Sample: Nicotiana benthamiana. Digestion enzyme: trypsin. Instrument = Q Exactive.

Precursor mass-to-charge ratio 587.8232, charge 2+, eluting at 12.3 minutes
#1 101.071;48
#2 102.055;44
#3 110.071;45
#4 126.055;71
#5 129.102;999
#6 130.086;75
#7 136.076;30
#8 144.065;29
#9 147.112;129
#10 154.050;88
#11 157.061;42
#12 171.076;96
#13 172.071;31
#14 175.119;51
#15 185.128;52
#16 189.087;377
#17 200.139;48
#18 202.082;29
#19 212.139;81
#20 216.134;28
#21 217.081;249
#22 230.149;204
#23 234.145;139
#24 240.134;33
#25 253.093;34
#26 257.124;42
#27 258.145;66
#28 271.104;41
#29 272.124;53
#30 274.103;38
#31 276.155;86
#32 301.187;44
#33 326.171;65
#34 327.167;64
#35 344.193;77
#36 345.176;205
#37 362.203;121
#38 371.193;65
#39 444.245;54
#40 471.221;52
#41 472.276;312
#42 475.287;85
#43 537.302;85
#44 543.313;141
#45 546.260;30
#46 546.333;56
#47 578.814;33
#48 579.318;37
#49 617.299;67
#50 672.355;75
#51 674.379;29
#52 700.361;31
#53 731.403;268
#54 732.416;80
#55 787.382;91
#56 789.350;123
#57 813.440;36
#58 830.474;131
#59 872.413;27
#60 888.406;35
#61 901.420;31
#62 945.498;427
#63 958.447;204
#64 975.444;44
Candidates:
  TKDVGQAIQSK 0.99
Modified residues: none | Formula: C49H87N15O18 | Theoretical neutral mass: 1173.6354 Da | Error: -3.0 ppm | Intensity explained: 53% | Bond coverage: 9 of 10 | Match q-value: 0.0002 | Precursor neutral mass: 1173.632 Da
Annotated peaks:
#1 101.071;48 Q immonium
#2 102.055;44 ?
#3 110.071;45 ?
#4 126.055;71 ?
#5 129.102;999 y1-H2O+
#6 130.086;75 y1-NH3+
#7 136.076;30 ?
#8 144.065;29 ?
#9 147.112;129 y1+
#10 154.050;88 ?
#11 157.061;42 ?
#12 171.076;96 ?
#13 172.071;31 ?
#14 175.119;51 ?
#15 185.128;52 ?
#16 189.087;377 ?
#17 200.139;48 ?
#18 202.082;29 ?
#19 212.139;81 b2-H2O+
#20 216.134;28 y2-H2O+
#21 217.081;249 ?
#22 230.149;204 b2+
#23 234.145;139 y2+
#24 240.134;33 ?
#25 253.093;34 ?
#26 257.124;42 internal GQA
#27 258.145;66 ?
#28 271.104;41 ?
#29 272.124;53 internal DVG
#30 274.103;38 ?
#31 276.155;86 ?
#32 301.187;44 ?
#33 326.171;65 ?
#34 327.167;64 b3-H2O+
#35 344.193;77 y3-H2O+
#36 345.176;205 b3+
#37 362.203;121 y3+
#38 371.193;65 ?
#39 444.245;54 b4+
#40 471.221;52 ?
#41 472.276;312 ?
#42 475.287;85 y4+
#43 537.302;85 y10++
#44 543.313;141 ?
#45 546.260;30 ?
#46 546.333;56 ?
#47 578.814;33 p-H2O++
#48 579.318;37 p-H2O++ isotope
#49 617.299;67 ?
#50 672.355;75 ?
#51 674.379;29 y6+
#52 700.361;31 b7+
#53 731.403;268 y7+
#54 732.416;80 ?
#55 787.382;91 ?
#56 789.350;123 ?
#57 813.440;36 b8+
#58 830.474;131 y8+
#59 872.413;27 ?
#60 888.406;35 ?
#61 901.420;31 ?
#62 945.498;427 y9+
#63 958.447;204 ?
#64 975.444;44 ?